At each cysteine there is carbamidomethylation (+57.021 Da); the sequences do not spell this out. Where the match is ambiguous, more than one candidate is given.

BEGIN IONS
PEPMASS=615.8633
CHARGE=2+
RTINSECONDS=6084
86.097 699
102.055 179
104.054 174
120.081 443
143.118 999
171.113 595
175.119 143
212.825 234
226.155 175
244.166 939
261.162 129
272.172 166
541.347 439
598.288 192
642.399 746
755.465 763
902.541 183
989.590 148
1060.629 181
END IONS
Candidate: GIASFLTGVLPR
How sure: 99%
Close rivals: none found
Modified residues: none
Calculated monoisotopic mass: 1229.7132 Da
Precursor error: -0.9 ppm
Explained intensity: 75%
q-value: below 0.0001
Observed mass: 1229.712 Da
Order not fixed by the main ion series: G1-I2, G8-L10
Interpreted peaks: y1 175.119 | y2 272.172 | y5 541.347 | y6 642.399 | y7 755.465 | y8 902.541 | y9 989.590 | y10 1060.629 | b2 171.113 | a2 143.118 | int. FL 261.162 | L/I immonium 86.097 | F immonium 120.081

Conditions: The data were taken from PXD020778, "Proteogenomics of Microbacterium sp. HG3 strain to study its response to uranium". The biological source of the sample is Microbacterium sp. The sample: strain: HG3. The protein sample was treated with trypsin for digestion. Tandem mass spectra were obtained on Q Exactive HF.